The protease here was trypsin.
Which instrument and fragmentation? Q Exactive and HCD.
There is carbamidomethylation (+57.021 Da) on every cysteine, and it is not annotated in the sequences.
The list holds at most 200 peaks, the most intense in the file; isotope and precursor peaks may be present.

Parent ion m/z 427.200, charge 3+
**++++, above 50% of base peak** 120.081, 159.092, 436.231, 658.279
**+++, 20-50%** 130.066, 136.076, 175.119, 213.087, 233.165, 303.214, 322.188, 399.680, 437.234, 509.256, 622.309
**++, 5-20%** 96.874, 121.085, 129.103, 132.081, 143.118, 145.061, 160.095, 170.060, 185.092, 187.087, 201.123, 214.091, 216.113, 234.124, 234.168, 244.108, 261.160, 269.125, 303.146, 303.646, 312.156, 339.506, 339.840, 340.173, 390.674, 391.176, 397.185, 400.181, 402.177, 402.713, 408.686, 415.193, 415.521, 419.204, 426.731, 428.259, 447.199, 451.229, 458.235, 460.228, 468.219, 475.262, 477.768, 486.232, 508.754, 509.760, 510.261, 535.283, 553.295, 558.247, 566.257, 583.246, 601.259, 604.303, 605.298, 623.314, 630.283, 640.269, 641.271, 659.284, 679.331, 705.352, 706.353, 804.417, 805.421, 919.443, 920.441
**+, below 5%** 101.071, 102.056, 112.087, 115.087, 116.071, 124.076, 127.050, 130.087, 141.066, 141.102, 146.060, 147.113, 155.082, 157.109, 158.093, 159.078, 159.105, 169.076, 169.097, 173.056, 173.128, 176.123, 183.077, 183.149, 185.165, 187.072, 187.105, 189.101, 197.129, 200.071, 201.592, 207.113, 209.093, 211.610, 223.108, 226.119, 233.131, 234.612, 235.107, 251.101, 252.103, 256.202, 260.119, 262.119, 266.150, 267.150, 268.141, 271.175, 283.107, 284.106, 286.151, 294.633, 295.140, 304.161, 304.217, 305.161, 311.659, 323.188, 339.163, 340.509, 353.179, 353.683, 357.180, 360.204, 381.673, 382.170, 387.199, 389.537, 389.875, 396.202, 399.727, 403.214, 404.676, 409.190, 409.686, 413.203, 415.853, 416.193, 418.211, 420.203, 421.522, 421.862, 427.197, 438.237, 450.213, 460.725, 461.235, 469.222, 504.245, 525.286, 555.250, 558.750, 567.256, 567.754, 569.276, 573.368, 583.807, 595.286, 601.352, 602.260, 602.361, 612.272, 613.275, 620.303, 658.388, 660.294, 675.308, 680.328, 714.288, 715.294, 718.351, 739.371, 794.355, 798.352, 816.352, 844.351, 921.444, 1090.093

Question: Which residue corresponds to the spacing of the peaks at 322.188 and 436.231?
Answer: Spacing 114.043 -> asparagine (N), residue mass 114.043.

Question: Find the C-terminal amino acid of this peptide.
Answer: That is arginine (R).

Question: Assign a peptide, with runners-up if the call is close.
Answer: EREAN(deam)GWNFR
Assignment confidence: firm

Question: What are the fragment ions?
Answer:
m/z 102.056: a1
m/z 112.087: imm. R-NH3
m/z 120.081: imm. F
m/z 121.085: imm. F M+1
m/z 145.061: internal N(deam)G-CO
m/z 157.109: y1-H2O
m/z 158.093: y1-NH3
m/z 159.078: internal AN(deam)-CO
m/z 159.092: imm. W
m/z 160.095: imm. W M+1
m/z 173.056: internal N(deam)G
m/z 175.119: y1
m/z 176.123: y1 M+1
m/z 187.072: internal AN(deam)
m/z 216.113: internal GW-CO
m/z 234.124: internal NF-CO
m/z 234.612: b4-H2O++
m/z 235.107: b4-NH3++
m/z 244.108: internal GW
m/z 262.119: internal NF
m/z 268.141: b2-H2O
m/z 269.125: b2-NH3
m/z 286.151: b2
m/z 303.146: y4-NH3++
m/z 303.646: y4-NH3++ M+1
m/z 305.161: y2-NH3
m/z 311.659: y4++
m/z 322.188: y2
m/z 323.188: y2 M+1
m/z 387.199: a3
m/z 397.185: b3-H2O
m/z 415.193: b3
m/z 416.193: b3 M+1
m/z 419.204: y3-NH3
m/z 421.522: p-NH3+++
m/z 427.197: p+++
m/z 436.231: y3
m/z 437.234: y3 M+1
m/z 438.237: y3 M+2
m/z 458.235: a4
m/z 468.219: b4-H2O
m/z 469.222: b4-H2O M+1
m/z 486.232: b4
m/z 583.246: b5-H2O
m/z 601.259: b5
m/z 602.260: b5 M+1
m/z 604.303: y4-H2O
m/z 622.309: y4
m/z 623.314: y4 M+1
m/z 630.283: a6
m/z 640.269: b6-H2O
m/z 641.271: b6-H2O M+1
m/z 658.279: b6
m/z 659.284: b6 M+1
m/z 679.331: y5
m/z 680.328: y5 M+1
m/z 794.355: y6
m/z 844.351: b7

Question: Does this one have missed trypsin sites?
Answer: 1 altogether: after R2.

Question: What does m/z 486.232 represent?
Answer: m/z 486.232 is identified as b4, representing the first 4 residues (EREA), charge 1+.

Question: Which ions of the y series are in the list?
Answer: y1, y2, y3, y4, y5 and y6.

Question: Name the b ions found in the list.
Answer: b2, b3, b4, b5, b6 and b7.